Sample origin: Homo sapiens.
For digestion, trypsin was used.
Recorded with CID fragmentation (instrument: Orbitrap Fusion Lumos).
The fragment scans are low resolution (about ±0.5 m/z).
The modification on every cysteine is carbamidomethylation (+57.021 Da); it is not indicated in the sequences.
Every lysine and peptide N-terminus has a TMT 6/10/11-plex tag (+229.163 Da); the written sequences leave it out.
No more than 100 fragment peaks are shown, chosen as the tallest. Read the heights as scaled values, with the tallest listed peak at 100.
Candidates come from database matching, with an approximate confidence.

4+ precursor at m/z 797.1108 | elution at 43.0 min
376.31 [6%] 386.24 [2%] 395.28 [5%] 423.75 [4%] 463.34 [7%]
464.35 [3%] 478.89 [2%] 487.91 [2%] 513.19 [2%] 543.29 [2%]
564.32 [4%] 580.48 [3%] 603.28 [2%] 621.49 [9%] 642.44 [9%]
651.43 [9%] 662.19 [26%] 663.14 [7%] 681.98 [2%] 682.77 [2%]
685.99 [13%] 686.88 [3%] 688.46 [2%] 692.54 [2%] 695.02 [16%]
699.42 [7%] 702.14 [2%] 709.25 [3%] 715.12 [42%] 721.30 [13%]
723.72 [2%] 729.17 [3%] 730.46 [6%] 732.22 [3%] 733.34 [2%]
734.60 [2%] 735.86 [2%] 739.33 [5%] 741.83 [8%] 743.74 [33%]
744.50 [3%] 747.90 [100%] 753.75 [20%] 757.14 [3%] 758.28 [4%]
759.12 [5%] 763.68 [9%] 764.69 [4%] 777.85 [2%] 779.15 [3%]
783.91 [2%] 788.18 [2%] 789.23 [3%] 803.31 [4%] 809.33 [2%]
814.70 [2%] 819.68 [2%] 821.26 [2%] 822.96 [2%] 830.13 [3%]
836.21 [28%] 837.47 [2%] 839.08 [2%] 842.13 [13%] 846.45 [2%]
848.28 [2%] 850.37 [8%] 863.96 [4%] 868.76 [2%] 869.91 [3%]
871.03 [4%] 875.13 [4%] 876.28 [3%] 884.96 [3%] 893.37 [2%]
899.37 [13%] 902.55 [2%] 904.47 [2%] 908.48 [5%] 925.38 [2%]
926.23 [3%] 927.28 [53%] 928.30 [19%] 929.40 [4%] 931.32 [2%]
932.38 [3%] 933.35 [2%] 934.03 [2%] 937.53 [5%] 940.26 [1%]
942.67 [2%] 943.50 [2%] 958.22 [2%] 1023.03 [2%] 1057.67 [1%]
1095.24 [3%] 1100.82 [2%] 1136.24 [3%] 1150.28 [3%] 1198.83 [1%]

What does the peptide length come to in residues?
Its length is 27 residues.

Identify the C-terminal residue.
K = lysine.

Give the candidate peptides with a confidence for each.
ESSEPPAPAS(ph)S(ph)PEAASPTEQGPAGTSK
Posterior probability: 90%

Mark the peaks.
mz,ion
376.31,y1
463.34,y2
464.35,y2 M+1
564.32,y3
621.49,y4
651.43,y11^2
662.19,b4
663.14,b4 M+1
695.02,y12^2
715.12,b12-H3PO4^2 or b11^2
730.46,y13^2
850.37,b15-H3PO4^2
899.37,b15^2
927.28,b7
928.30,b7 M+1

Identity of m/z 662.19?
m/z 662.19: b4, the first 4 residues (ESSE), charge 1+.